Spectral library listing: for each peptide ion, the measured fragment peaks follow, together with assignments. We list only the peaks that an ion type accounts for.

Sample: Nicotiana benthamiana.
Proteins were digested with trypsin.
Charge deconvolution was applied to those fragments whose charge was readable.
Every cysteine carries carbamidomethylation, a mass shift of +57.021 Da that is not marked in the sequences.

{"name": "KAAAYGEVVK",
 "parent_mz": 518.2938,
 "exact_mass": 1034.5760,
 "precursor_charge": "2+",
 "peaks": [
  {"mz": 101.107, "intensity": 8, "ann": "a1"},
  {"mz": 102.055, "intensity": 10, "ann": "immonium E"},
  {"mz": 129.102, "intensity": 100, "ann": "y1-H2O"},
  {"mz": 130.086, "intensity": 18, "ann": "y1-NH3"},
  {"mz": 136.076, "intensity": 11, "ann": "immonium Y"},
  {"mz": 147.113, "intensity": 61, "ann": "y1"},
  {"mz": 183.113, "intensity": 15, "ann": "b2-NH3"},
  {"mz": 200.139, "intensity": 92, "ann": "b2"},
  {"mz": 246.181, "intensity": 10, "ann": "y2"},
  {"mz": 531.315, "intensity": 7, "ann": "y5"},
  {"mz": 691.341, "intensity": 10, "ann": "b7"},
  {"mz": 694.375, "intensity": 11, "ann": "y6"},
  {"mz": 765.413, "intensity": 10, "ann": "y7"},
  {"mz": 790.409, "intensity": 16, "ann": "b8"},
  {"mz": 836.451, "intensity": 40, "ann": "y8"},
  {"mz": 889.480, "intensity": 8, "ann": "b9"},
  {"mz": 907.487, "intensity": 46, "ann": "y9"}
]}
Estimated confidence: confident

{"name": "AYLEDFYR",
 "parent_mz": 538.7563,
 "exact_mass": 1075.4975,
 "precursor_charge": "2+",
 "peaks": [
  {"mz": 102.055, "intensity": 5, "ann": "immonium E"},
  {"mz": 120.081, "intensity": 20, "ann": "immonium F"},
  {"mz": 136.076, "intensity": 67, "ann": "immonium Y"},
  {"mz": 158.092, "intensity": 3, "ann": "y1-NH3"},
  {"mz": 175.119, "intensity": 17, "ann": "y1"},
  {"mz": 207.113, "intensity": 78, "ann": "a2"},
  {"mz": 215.139, "intensity": 8, "ann": "int(LE-CO)"},
  {"mz": 235.107, "intensity": 33, "ann": "b2"},
  {"mz": 243.133, "intensity": 5, "ann": "int(LE)"},
  {"mz": 321.155, "intensity": 3, "ann": "y2-NH3"},
  {"mz": 338.181, "intensity": 3, "ann": "y2"},
  {"mz": 485.250, "intensity": 20, "ann": "y3"},
  {"mz": 600.277, "intensity": 33, "ann": "y4"},
  {"mz": 711.305, "intensity": 4, "ann": "y5-H2O"},
  {"mz": 729.319, "intensity": 65, "ann": "y5"},
  {"mz": 842.403, "intensity": 100, "ann": "y6"},
  {"mz": 1005.463, "intensity": 6, "ann": "y7"}
]}
Estimated confidence: confident

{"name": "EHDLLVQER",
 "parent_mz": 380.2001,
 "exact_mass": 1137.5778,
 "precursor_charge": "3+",
 "peaks": [
  {"mz": 101.071, "intensity": 10, "ann": "immonium Q"},
  {"mz": 110.071, "intensity": 24, "ann": "immonium H"},
  {"mz": 158.092, "intensity": 12, "ann": "y1-NH3"},
  {"mz": 175.119, "intensity": 54, "ann": "y1"},
  {"mz": 267.109, "intensity": 10, "ann": "b2"},
  {"mz": 304.161, "intensity": 18, "ann": "y2"},
  {"mz": 364.125, "intensity": 17, "ann": "b3-H2O"},
  {"mz": 382.135, "intensity": 36, "ann": "b3"},
  {"mz": 415.193, "intensity": 24, "ann": "y3-NH3"},
  {"mz": 432.220, "intensity": 100, "ann": "y3"},
  {"mz": 477.209, "intensity": 20, "ann": "b4-H2O"},
  {"mz": 495.220, "intensity": 60, "ann": "b4"},
  {"mz": 531.288, "intensity": 73, "ann": "y4"},
  {"mz": 608.303, "intensity": 44, "ann": "b5"}
]}
Estimated confidence: confident